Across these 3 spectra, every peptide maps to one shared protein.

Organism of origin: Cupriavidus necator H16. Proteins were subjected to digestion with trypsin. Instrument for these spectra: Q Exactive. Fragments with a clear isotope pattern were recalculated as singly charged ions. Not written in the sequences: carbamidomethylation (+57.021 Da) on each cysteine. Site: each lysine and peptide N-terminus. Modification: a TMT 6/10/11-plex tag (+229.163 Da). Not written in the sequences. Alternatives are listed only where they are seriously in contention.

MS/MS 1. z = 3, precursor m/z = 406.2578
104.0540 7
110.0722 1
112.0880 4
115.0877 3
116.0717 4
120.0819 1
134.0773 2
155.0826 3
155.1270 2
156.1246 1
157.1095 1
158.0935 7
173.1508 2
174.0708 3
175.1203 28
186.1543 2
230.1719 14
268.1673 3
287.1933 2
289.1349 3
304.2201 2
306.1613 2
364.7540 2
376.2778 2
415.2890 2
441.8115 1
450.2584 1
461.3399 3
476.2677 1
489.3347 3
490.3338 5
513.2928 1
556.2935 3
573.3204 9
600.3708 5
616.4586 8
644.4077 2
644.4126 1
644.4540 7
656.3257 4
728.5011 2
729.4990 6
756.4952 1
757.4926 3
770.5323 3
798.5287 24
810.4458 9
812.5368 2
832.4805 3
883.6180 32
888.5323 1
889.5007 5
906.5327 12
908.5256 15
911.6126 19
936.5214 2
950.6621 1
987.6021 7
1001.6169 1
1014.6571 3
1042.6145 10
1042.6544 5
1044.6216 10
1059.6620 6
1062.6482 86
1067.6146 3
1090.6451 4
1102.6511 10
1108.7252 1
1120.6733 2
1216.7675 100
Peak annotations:
prec: 1216.77
a5: 883.62
y1: 175.12
b4: 798.53
b5: 911.61
whole tag: 230.17
y5: 573.32
a2: 616.46
b2: 644.45
y1-NH3: 158.09
M immonium: 104.05
b6: 1042.65
R-NH3 immonium: 112.09
a4: 770.53
y2-NH3: 289.13
y5-NH3: 556.29
a6: 1014.66
int. PGI: 268.17
b1: 287.19
y2: 306.16
y4: 476.27
y1-H2O: 157.11
Candidate sequences:
#1 GKPGIMR: 99%

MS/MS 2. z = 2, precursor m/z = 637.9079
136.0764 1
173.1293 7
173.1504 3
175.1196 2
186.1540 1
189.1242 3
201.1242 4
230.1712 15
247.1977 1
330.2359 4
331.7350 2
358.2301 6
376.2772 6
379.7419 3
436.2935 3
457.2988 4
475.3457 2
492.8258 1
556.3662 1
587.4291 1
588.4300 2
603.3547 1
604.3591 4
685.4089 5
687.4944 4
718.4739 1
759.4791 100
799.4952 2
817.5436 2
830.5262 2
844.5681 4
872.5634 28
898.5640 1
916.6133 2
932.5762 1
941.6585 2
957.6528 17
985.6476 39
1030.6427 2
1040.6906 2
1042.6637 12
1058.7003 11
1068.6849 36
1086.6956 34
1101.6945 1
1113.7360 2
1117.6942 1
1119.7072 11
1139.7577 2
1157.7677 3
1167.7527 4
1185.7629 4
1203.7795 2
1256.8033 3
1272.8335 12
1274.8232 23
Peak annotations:
b3: 759.48
b5: 985.65
b6-H2O: 1068.68
b6: 1086.70
b4: 872.56
a5: 957.65
whole tag: 230.17
a6: 1058.70
int. TV-CO: 173.13
int. TV: 201.12
b7-H2O: 1167.75
b7: 1185.76
a4: 844.57
y2: 189.12
a7: 1157.77
b1: 587.43
Candidate sequences:
#1 KGDILTVA: 98%

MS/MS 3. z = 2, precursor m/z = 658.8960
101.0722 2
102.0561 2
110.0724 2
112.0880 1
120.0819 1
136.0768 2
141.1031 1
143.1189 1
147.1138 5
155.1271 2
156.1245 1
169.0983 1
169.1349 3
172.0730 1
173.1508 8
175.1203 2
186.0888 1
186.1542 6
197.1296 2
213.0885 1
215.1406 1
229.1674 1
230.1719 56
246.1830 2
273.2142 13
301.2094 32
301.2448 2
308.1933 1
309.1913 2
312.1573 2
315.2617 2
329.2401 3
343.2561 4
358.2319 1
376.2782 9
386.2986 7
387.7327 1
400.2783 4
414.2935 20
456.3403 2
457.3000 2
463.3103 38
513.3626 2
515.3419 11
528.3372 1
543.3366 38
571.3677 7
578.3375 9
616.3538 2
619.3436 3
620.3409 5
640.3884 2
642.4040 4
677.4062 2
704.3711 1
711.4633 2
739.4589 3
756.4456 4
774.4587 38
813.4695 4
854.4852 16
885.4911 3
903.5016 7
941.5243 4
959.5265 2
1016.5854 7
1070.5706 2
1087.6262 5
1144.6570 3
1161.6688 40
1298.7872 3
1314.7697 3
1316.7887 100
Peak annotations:
prec: 1316.79
whole tag: 230.17
b3: 543.34
y5: 774.46
y2: 463.31
b1: 301.21
b2: 414.29
b6: 854.49
a1: 273.21
a3: 515.34
y3: 578.34
y1: 376.28
a2: 386.30
y7: 1016.59
y6: 903.50
b7: 941.52
y5-H2O: 756.45
b5: 739.46
y6-H2O: 885.49
int. PV-CO: 169.13
b4: 640.39
int. PVD: 312.16
a5: 711.46
y4: 677.41
E immonium: 102.06
int. PV: 197.13
y5(2+): 387.73
Candidate sequences:
#1 ALEPVDSK: 99%

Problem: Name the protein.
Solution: DUF5666 domain-containing protein (H16_A0496, Q0KEC5).

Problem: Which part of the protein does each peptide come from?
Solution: KGDILTVA (80-87), ALEPVDSK (95-102), GKPGIMR (120-126).

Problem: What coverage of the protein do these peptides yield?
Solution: The sequence coverage is 23 of 197 residues, equal to 12%.